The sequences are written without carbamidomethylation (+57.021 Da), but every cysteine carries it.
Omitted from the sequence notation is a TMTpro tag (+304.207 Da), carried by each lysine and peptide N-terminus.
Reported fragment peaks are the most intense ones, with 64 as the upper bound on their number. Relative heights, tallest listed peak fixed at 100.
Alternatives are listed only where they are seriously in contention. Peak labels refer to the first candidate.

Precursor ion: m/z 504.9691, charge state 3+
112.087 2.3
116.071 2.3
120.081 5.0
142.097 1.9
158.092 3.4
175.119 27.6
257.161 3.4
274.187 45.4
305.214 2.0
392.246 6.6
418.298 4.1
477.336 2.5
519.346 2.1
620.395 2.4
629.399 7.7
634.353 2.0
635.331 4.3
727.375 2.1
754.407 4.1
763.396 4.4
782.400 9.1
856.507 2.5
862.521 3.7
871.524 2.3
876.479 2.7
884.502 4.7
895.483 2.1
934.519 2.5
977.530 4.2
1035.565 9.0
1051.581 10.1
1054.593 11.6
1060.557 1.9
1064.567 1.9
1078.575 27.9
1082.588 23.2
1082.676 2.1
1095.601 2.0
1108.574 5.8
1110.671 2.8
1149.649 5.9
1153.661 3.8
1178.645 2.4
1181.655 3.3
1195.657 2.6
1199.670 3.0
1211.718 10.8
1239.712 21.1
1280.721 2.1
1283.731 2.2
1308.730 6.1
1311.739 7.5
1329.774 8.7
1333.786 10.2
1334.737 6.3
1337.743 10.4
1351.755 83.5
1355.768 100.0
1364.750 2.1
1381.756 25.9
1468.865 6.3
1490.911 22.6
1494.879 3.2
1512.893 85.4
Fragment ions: y1 (175.119); y2 (274.187); y5 (629.399); y9 (1095.601); b1 (418.298); b2 (519.346); b3 (620.395); b5 (884.502); b7 (1110.671); b8 (1239.712); y1-NH3 (158.092); y2-NH3 (257.161); y6-NH3 (763.396); y7-NH3 (876.479); y8-NH3 (977.530); y9-NH3 (1078.575); a5 (856.507); a7 (1082.676); a8 (1211.718); prec (1512.893); imm(R-NH3) (112.087); tag ion (305.214)
Candidate peptides:
  LTTLELLEVR and a sodium ion in place of a proton (+21.982 Da), position not fixed by the fragments (prob. 0.90)
From protein: Spectrin beta chain (Sptbn1, A6JQC5); Position in protein: 2079-2088

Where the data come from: In terms of species, the sample is from Rattus norvegicus. Recorded for this sample: material: hippocampus; time: aged (70 weeks old at start); tmt mix: ethanol gavage and water gavage rats; fraction: 8. Enzyme used for proteolysis: trypsin. The measurements were made on Q Exactive HF.